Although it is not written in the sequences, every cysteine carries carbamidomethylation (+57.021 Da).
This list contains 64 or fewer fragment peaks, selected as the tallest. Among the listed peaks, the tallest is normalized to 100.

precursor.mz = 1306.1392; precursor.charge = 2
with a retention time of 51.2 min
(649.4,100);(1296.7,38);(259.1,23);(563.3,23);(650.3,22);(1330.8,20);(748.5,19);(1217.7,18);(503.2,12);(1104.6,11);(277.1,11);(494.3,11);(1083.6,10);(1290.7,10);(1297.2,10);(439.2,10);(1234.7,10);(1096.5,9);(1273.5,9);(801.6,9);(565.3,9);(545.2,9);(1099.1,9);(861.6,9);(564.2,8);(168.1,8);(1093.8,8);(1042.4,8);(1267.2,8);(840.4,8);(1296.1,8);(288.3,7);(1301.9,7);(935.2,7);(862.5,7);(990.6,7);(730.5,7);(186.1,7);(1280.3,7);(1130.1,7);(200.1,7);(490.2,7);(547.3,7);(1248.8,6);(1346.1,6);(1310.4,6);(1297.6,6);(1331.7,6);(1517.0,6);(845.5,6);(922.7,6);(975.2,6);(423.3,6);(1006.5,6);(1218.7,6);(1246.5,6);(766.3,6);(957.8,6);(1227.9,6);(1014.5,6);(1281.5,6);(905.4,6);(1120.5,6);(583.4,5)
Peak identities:
- 649.4: y5
- 1296.7: precursor-18(2+)
- 259.1: y2-17
- 650.3: y5 13C
- 1330.8: y11
- 748.5: y6
- 1217.7: y10
- 1104.6: y9
- 439.2: y3
- 861.6: y7
- 990.6: y8
- 730.5: y6-18
- 490.2: b4
- 1331.7: y11 13C
- 1517.0: y13
- 1218.7: y10 13C
Match: MENDFSENQSVILNELVPLYEK 90%
Modifications: none | Monoisotopic mass: 2610.2523 Da | Precursor error: +4.4 ppm | Intensity explained: 45% | Bonds covered: 10 of 21 | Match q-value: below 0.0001 | Source protein: Transcriptional regulator, TrmB (Nmar_0114, A9A153) | Order taken from the database: M1-D4, F5-Q9, S10-V11, P18-L19, Y20-K22

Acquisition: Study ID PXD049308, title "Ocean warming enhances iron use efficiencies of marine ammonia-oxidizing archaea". The sample is from Nitrosopumilus maritimus SCM1. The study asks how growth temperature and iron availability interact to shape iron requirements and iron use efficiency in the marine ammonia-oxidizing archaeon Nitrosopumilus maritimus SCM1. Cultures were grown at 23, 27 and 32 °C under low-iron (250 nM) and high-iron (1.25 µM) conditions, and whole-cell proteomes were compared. Recorded for this sample: strain: SCM1; material: whole cells; medium: trace metal clean medium with 1 mM ammonia. The enzyme used for digestion was trypsin. MS/MS acquired on Orbitrap Fusion. Fragments were measured at unit resolution, so match them within 0.5 m/z.